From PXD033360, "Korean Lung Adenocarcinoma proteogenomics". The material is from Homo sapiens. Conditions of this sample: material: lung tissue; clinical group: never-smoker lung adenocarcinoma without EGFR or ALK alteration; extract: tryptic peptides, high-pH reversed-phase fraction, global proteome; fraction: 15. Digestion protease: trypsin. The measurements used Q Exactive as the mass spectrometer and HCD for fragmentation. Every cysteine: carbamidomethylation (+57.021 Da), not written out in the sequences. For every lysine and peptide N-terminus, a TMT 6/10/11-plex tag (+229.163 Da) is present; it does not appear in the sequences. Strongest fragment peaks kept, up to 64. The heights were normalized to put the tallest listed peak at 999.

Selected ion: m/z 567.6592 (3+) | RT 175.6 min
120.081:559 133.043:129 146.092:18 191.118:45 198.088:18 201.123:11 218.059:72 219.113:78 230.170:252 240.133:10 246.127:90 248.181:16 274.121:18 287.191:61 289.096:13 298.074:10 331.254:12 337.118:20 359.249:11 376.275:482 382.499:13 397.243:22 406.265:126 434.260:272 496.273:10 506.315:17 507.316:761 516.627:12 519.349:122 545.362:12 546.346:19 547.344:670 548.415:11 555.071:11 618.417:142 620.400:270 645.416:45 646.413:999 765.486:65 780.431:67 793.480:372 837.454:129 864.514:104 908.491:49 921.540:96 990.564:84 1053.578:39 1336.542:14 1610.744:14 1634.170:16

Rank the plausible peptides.
1) GFLVFAGCLMK 99%

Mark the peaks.
120.08,immonium F
133.04,immonium C(cam)
191.12,int. FA-CO
218.06,int. GC
219.11,int. FA
230.17,intact tag
246.13,int. CL-CO
274.12,int. CL
287.19,b1
289.10,int. AGC
359.25,y1-NH3
376.28,y1
406.27,a2
434.26,b2
507.32,y2
519.35,a3
547.34,b3
618.42,a4
620.40,y3
646.41,b4
765.49,a5
780.43,y4
793.48,b5
837.45,y5
864.51,b6
908.49,y6
921.54,b7

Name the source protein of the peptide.
D-beta-hydroxybutyrate dehydrogenase, mitochondrial (BDH1, Q02338), residues 79 to 89.

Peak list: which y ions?
y1, y2, y3, y4, y5 and y6.

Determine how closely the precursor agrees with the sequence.
m/z (calc) = 567.6593; error = -0.1 ppm.

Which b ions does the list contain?
b1, b2, b3, b4, b5, b6 and b7.